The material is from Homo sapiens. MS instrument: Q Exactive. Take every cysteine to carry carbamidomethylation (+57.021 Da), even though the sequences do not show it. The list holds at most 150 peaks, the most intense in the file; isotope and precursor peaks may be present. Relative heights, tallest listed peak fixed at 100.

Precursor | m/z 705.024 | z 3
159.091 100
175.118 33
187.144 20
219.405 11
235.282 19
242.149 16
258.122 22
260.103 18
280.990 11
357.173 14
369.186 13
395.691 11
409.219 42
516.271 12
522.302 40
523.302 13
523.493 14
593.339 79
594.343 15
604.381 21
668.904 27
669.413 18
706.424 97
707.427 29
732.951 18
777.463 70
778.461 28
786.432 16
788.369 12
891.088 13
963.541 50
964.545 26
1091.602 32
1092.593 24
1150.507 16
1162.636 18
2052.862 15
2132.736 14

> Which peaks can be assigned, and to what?
175.12 = y1, 409.22 = y3, 522.30 = y4, 593.34 = y5, 777.46 = y7, 963.54 = y8, 1091.60 = y10, 1162.64 = y11, 242.15 = b2, 357.17 = b3, 1150.51 = b11, 258.12 = int(AW), 159.09 = immonium W, 523.30 = y4 13C, 594.34 = y5 13C, 778.46 = y7 13C, 964.55 = y8 13C, 1092.59 = y10 13C

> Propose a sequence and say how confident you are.
IQDSLYCAAGAWALALAYR
Match probability: 0.99

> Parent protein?
Phosphorylase b kinase regulatory subunit beta (PHKB, Q93100), residues 84 to 102.

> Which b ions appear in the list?
b2, b3 and b11.

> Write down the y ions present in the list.
y1, y3, y4, y5, y7, y8, y10 and y11.